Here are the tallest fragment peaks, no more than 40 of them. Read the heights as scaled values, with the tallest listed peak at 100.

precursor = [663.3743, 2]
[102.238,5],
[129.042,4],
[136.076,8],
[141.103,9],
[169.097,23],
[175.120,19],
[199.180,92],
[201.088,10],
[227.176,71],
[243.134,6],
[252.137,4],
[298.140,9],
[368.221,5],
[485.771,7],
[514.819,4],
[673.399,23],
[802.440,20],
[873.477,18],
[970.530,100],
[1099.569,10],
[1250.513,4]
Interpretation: ILEPAEGTQVIR, probability 0.99
PTMs: none; Elemental formula: C58H100N16O19; Calculated mass: 1324.7351 Da; Intensity explained: 92%; Backbone bonds with an ion: 6 of 11; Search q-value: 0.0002; Precursor neutral mass: 1324.734 Da; Residues whose order the peaks leave open: G7-I11
Interpreted peaks: 970.53: y_9 | 199.18: a_2 | 227.18: b_2 | 169.10: PA internal | 673.40: y_6 | 802.44: y_7 | 175.12: y_1 | 873.48: y_8 | 1099.57: y_10 | 201.09: AE internal | 141.10: PA-CO internal | 298.14: EPA internal | 485.77: y_9++ | 243.13: LE internal

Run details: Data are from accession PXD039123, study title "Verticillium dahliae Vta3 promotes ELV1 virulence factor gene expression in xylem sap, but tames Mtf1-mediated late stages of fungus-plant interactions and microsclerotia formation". The sample derives from Verticillium dahliae JR2. Recorded for this sample: strain: JR2; material: mycelium; medium: potato dextrose medium; time: 5 days growth; extract: GFP-Trap pull-down eluate. Proteolysis: trypsin. Spectrometer: Q Exactive HF. Multiply charged fragments may be listed at their singly charged m/z, since the data were charge-deconvoluted.